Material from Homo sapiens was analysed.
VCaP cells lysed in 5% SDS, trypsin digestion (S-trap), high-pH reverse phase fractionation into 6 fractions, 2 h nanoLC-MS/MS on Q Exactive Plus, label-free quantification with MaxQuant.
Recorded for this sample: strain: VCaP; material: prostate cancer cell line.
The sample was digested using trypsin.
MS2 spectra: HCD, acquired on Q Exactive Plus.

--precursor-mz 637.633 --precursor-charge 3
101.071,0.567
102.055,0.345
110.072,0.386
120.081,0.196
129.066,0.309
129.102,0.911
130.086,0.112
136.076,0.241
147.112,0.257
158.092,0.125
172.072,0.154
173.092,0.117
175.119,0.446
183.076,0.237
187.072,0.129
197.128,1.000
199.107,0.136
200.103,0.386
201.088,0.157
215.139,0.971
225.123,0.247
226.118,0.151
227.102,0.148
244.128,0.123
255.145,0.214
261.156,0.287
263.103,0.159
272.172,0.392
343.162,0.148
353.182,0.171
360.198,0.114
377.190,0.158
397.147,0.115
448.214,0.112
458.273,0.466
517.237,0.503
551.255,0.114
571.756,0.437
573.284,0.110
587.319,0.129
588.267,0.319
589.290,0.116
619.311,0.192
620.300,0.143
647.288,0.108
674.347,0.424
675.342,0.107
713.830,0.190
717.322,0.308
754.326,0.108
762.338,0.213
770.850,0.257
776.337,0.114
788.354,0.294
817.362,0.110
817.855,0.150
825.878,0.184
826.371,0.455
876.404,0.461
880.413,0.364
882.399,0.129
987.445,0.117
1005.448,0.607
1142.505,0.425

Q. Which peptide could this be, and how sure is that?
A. EIQNGNLHESDSESVPR
Assignment confidence: confident
Close rivals: n/a

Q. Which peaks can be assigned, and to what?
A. 175.12 is y1; 272.17 is y2; 458.27 is y4; 587.32 is y5; 674.35 is y6; 876.40 is y8; 1005.45 is y9; 1142.51 is y10; 571.76 is y10++; 713.83 is y13++; 770.85 is y14++; 158.09 is y1-NH3; 255.15 is y2-NH3; 987.45 is y9-H2O; 762.34 is y14-NH3++; 825.88 is y15-H2O++; 826.37 is y15-NH3++; 225.12 is b2-H2O; 353.18 is b3-H2O; 102.06 is a1; 215.14 is a2; 172.07 is int NG; 197.13 is int VP; 101.07 is Q immonium; 110.07 is H immonium

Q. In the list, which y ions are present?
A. y1, y2, y4, y5, y6, y8, y9, y10, y13 and y14.

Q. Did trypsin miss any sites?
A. No.

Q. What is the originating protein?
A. Kinectin (KTN1, Q86UP2), residues 66 to 82.

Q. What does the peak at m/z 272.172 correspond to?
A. The ion y2 accounts for m/z 272.172: the last 2 residues (PR), charge 1+.